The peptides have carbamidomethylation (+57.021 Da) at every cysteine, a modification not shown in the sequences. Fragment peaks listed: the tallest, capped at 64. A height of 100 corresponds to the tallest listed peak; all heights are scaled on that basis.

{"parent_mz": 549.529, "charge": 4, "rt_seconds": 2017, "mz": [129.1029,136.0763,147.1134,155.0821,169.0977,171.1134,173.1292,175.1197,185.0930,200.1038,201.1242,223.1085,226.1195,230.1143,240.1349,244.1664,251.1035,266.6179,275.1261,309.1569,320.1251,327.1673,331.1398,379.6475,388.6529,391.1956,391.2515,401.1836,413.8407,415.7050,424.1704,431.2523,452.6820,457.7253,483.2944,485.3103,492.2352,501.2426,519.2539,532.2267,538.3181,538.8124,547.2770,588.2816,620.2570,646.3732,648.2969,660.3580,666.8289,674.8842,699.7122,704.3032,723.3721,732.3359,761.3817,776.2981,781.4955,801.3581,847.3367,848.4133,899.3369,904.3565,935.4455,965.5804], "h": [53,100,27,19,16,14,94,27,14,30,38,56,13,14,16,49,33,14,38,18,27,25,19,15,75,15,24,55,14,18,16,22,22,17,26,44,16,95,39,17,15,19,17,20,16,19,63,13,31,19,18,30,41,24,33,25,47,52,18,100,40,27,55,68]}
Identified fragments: 129.1029 = y1-18, 147.1134 = y1, 226.1195 = int AGP, 266.6179 = b4^2, 275.1261 = b2, 309.1569 = int PTQ-18, 327.1673 = int PTQ, 331.1398 = b5^2, 379.6475 = b6-18^2, 388.6529 = b6^2, 391.2515 = y7^2, 424.1704 = b7^2, 431.2523 = y12^3, 452.6820 = b8^2, 483.2944 = y9^2, 485.3103 = y4, 532.2267 = b4, 538.3181 = y10-18^2, 538.8124 = y10-17^2, 646.3732 = y12^2, 674.8842 = y13^2, 776.2981 = b6, 781.4955 = y7, 847.3367 = b7, 904.3565 = b8, 965.5804 = y9
Ranking:
  HHQEEDAGPTQPSPAKPQLK	firm
PTMs: none | Theoretical neutral mass: 2194.0767 Da | Explained intensity: 35% | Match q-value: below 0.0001 | Protein: INO80 complex subunit B (INO80B, Q9C086) | Position in protein: 51-70 | Organism: Homo sapiens | Observed mass: 2194.087 Da

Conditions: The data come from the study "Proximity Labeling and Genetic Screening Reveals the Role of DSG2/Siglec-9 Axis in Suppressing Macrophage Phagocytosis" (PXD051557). The sample material stems from Homo sapiens. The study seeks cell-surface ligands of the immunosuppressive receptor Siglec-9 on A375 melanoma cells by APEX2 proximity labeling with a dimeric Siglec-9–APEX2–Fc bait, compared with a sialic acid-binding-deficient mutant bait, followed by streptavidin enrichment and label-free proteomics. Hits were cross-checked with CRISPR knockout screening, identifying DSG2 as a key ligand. Sample details: strain: A375 melanoma cell line; material: cells; extract: streptavidin enrichment of biotinylated proteins. Proteins were digested with trypsin. Precursors were fragmented using HCD; instrument: Q Exactive.